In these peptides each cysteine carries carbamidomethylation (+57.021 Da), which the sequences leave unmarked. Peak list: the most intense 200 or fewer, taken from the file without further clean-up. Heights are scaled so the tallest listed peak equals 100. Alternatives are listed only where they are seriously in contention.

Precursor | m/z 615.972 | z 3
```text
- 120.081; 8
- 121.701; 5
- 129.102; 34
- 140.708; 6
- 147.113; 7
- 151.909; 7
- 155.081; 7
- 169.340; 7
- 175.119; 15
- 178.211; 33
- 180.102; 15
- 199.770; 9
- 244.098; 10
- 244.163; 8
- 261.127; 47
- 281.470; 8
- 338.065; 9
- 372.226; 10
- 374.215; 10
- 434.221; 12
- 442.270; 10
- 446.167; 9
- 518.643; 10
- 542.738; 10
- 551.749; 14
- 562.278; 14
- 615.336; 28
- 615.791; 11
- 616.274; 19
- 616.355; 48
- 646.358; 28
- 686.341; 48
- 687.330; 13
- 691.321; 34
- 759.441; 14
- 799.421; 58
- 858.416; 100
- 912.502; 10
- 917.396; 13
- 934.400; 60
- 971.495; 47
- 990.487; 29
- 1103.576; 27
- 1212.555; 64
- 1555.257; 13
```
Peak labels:
* 175.12 = y1
* 434.22 = y3
* 562.28 = y4
* 691.32 = y5
* 934.40 = y7
* 442.27 = b4
* 686.34 = b6
* 799.42 = b7
* 912.50 = b8
* 917.40 = y7-NH3
Candidate peptides: {"KAEIEDLLNEEQQMR": 0.99}
Formula: C76H128N22O29S
Cleavages seen: 8 of 14
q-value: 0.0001
Observed mass: 1844.894 Da

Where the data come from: Species listed for the study: Spodoptera frugiperda and Trichoplusia ni. Digest: trypsin. The peak lists were processed by MaxQuant, which moves fragments of known charge to their 1+ m/z.